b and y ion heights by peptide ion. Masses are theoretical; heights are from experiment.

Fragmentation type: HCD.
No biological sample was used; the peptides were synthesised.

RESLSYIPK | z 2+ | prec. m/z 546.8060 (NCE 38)
m=147.113 i=25 <y1>
m=244.166 i=100 <y2>
m=287.153 i=2 <b5^2+>
m=357.250 i=1 <y3>
m=373.183 i=1 <b3>
m=486.267 i=3 <b4>
m=573.299 i=26 <b5>
m=736.362 i=82 <b6>
m=849.446 i=35 <b7>

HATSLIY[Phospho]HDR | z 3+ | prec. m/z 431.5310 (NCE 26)
m=175.119 i=19 <y1>
m=209.103 i=30 <b2>
m=214.106 i=16 <y3^2+>
m=290.146 i=16 <y2>
m=310.151 i=4 <b3>
m=335.621 i=26 <y4^2+>
m=392.163 i=28 <y5^2+>
m=397.183 i=21 <b4>
m=427.205 i=34 <y3>
m=448.705 i=15 <y6^2+>
m=502.223 i=4 <b8^2+>
m=510.267 i=48 <b5>
m=542.745 i=32 <y8^2+>
m=559.737 i=11 <b9^2+>
m=578.263 i=33 <y9^2+>
m=623.351 i=18 <b6>
m=670.234 i=100 <y4>
m=783.319 i=28 <y5>
m=866.381 i=4 <b7>
m=896.403 i=5 <y6>
m=983.435 i=5 <y7>

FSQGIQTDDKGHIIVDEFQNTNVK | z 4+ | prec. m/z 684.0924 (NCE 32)
m=147.113 i=29 <y1>
m=235.108 i=43 <b2>
m=246.181 i=16 <y2>
m=352.190 i=4 <y6^2+>
m=360.224 i=21 <y3>
m=363.166 i=7 <b3>
m=420.188 i=23 <b4>
m=425.725 i=12 <y7^2+>
m=438.874 i=3 <b12^3+>
m=461.272 i=33 <y4>
m=476.569 i=3 <b13^3+>
m=514.263 i=5 <b14^3+>
m=533.272 i=31 <b5>
m=575.315 i=100 <y5>
m=585.628 i=5 <b16^3+>
m=597.293 i=12 <y10^2+>
m=653.836 i=9 <y11^2+>
m=657.807 i=57 <b12^2+>
m=661.330 i=6 <b6>
m=703.373 i=70 <y6>
m=714.349 i=30 <b13^2+>
m=720.352 i=7 <b19^3+>
m=734.366 i=2 <y19^3+>
m=758.366 i=2 <b20^3+>
m=762.378 i=6 <b7>
m=770.891 i=15 <b14^2+>
m=791.068 i=3 <y21^3+>
m=820.426 i=7 <b15^2+>
m=850.442 i=40 <y7>
m=871.465 i=5 <y15^2+>
m=877.939 i=23 <b16^2+>
m=928.979 i=8 <y16^2+>
m=942.460 i=24 <b17^2+>
m=979.484 i=20 <y8>
m=986.492 i=4 <y17^2+>
m=1015.995 i=3 <b18^2+>
m=1037.016 i=9 <y18^2+>
m=1094.511 i=41 <y9>
m=1101.045 i=5 <y19^2+>
m=1177.548 i=11 <b11>
m=1186.098 i=5 <y21^2+>
m=1187.569 i=3 <b21^2+>
m=1193.580 i=33 <y10>
m=1306.664 i=12 <y11>
m=1314.607 i=3 <b12>
m=1419.748 i=3 <y12>